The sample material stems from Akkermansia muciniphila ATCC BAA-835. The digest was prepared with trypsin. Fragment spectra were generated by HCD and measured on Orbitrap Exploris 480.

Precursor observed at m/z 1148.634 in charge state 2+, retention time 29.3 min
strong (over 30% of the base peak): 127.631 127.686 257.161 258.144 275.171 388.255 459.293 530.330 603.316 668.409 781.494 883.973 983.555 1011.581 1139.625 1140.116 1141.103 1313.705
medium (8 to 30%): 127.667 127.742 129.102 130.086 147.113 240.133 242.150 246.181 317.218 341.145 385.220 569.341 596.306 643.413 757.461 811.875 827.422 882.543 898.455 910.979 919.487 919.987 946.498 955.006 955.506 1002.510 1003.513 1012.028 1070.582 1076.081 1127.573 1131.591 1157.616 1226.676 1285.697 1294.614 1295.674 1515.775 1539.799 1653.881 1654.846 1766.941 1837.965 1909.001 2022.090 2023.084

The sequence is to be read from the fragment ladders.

Precursor: m/z 1148.634; charge: 2+; neutral mass: 2295.253 Da.

y series, C-terminal residue first, counted from water plus a proton (19.018):
y1 147.113: +128.095 = K
y2 275.171: +128.058 = Q
y3 388.255: +113.084 = L/I
y4 459.293: +71.038 = A
y5 530.330: +71.037 = A
y6 643.413: +113.083 = L/I
y7 757.461: +114.048 = N
y9 983.555: +226.094 = possibly E + P
y10 1070.582: +87.027 = S
y11 1157.616: +87.034 = S
y ion 1515.775: +358.159 = a stretch of undetermined residues
Subtracting the last y ion from MH+: 780.49 = a stretch of undetermined residues

b fragments, read from the N-terminus, starting with one proton (1.007):
b ion 385.220: +384.213 = a stretch of undetermined residues
b ion 569.341: +184.121 = possibly A + L/I
b ion 668.409: +99.068 = V
b ion 781.494: +113.085 = L/I
b ion 882.543: +101.049 = T
b ion 1011.581: +129.038 = E
b ion 1226.676: +215.095 = possibly N + T, or Q + S
b ion 1313.705: +87.029 = S
b ion 1539.799: +226.094 = possibly E + P
b ion 1766.941: +227.142 = possibly A + R, or L/I + N, or Q + V
b ion 1837.965: +71.024 = A
b ion 1909.001: +71.036 = A
b ion 2022.090: +113.089 = L/I
Last b ion to MH+ minus water: 256.16 = possibly K + Q

Across the two ladders, b 1011.581 to the complement of y 1157.616: 128.07 = Q

Result: [384.213 Da][184.121 Da]VLTEQSS[226.094 Da]NLAALQK, incomplete where a mass is shown. Read L as L or I.

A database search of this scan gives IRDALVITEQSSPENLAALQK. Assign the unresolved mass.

IRD accounts for the 384.213 gap (calc. 384.212).
AL accounts for the 184.121 gap (calc. 184.121).
PE accounts for the 226.094 gap (calc. 226.095).
The whole peptide comes to 2295.243 Da, against 2295.253 measured.

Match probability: 99%
Fragment annotation:
147.113	y1
275.171	y2
388.255	y3
459.293	y4
530.330	y5
643.413	y6
757.461	y7
983.555	y9
1070.582	y10
1157.616	y11
1515.775	y14
385.220	b3
569.341	b5
668.409	b6
781.494	b7
882.543	b8
1011.581	b9
1226.676	b11
1313.705	b12
1539.799	b14
827.422	b15^2
1766.941	b16
883.973	b16^2
1837.965	b17
919.487	b17^2
1909.001	b18
955.006	b18^2
2022.090	b19
129.102	y1-18
130.086	y1-17
257.161	y2-18
258.144	y2-17
910.979	b17-17^2
946.498	b18-17^2
1140.116	parent-17^2
242.150	internal LQ
341.145	internal PEN
596.306	internal PENLAA
919.987	b17^2 iso1
955.506	b18^2 iso1
2023.084	b19 iso1